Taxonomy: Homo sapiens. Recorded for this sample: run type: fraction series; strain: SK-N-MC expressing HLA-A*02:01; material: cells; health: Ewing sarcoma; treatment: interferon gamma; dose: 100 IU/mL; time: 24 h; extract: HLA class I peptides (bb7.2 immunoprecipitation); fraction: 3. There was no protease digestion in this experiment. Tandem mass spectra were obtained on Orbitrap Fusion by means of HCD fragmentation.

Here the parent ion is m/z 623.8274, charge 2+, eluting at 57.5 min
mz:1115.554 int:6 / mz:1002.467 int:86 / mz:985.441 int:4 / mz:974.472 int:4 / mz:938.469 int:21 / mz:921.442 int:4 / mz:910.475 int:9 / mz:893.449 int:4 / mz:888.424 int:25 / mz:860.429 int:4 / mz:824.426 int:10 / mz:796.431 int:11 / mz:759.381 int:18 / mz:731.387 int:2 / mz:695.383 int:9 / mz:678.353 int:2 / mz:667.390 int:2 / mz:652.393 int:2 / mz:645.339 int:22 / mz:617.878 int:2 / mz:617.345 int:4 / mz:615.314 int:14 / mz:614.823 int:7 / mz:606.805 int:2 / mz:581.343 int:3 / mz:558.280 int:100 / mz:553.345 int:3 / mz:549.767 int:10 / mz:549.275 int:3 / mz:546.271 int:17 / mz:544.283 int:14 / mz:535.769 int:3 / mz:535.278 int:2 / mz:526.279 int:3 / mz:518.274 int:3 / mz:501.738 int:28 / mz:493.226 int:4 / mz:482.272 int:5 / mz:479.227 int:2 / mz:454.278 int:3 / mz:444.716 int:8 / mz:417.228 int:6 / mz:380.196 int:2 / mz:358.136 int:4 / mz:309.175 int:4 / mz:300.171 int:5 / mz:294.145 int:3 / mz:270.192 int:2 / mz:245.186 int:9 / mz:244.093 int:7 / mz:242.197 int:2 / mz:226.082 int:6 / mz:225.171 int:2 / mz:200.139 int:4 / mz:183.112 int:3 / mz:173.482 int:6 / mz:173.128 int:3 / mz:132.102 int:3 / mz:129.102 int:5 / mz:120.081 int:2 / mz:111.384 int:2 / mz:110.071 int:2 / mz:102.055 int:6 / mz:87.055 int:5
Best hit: RLM(ox)EVNENIL
Probability: 99%
Modified residues: oxidation on M3; Formula: C52H91N15O18S; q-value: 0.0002; Protein match: Protein Abitram (ABITRAM, Q9NX38); Residues: 118-127; Observed mass: 1245.640 Da; Order not fixed by the main ion series: R1-L2
Interpreted peaks: 132.102: y1 | 245.186: y2 | 270.192: b2 | 417.228: b3 | 546.271: b4 | 645.339: b5 | 759.381: b6 | 380.196: b6 2+ | 888.424: b7 | 444.716: b7 2+ | 1002.467: b8 | 501.738: b8 2+ | 1115.554: b9 | 558.280: b9 2+ | 482.272: b4-CH4SO | 581.343: b5-CH4SO | 695.383: b6-CH4SO | 824.426: b7-CH4SO | 938.469: b8-CH4SO | 985.441: b8-NH3 | 493.226: b8-NH3 2+ | 549.275: b9-H2O 2+ | 549.767: b9-NH3 2+ | 242.197: a2 | 518.274: a4 | 617.345: a5 | 731.387: a6 | 860.429: a7 | 974.472: a8 | 614.823: p-H2O 2+ | 615.314: p-NH3 2+ | 226.082: internal-NE-H2O | 244.093: internal-NE | 358.136: internal-NEN | 87.055: Imm-N | 102.055: Imm-E